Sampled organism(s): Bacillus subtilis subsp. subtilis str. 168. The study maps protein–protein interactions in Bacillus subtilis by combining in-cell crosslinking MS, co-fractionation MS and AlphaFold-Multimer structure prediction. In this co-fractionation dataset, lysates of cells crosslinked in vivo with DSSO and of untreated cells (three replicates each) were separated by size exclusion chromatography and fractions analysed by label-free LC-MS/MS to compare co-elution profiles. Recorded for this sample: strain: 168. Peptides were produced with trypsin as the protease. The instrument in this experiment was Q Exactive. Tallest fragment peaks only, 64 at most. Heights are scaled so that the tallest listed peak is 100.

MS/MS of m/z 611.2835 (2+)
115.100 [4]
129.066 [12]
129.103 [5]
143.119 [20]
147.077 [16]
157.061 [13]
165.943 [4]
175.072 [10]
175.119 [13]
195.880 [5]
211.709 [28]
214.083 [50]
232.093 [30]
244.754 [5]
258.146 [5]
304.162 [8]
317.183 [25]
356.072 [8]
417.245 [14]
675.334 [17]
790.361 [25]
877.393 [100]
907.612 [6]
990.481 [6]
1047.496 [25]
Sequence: SSGLSDEEIER
Confidence: 0.99
Mods: none; Molecular formula: C48H80N14O23; Bonds covered: 8 of 10; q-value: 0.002; Species: Bacillus subtilis; Precursor neutral mass: 1220.552 Da
Peaks accounted for: 147.08 is a2, 157.06 is b2-H2O, 175.07 is b2, 175.12 is y1, 214.08 is b3-H2O, 232.09 is b3, 258.15 is SGL internal, 304.16 is y2, 417.25 is y3, 675.33 is y5, 790.36 is y6, 877.39 is y7, 990.48 is y8, 1047.50 is y9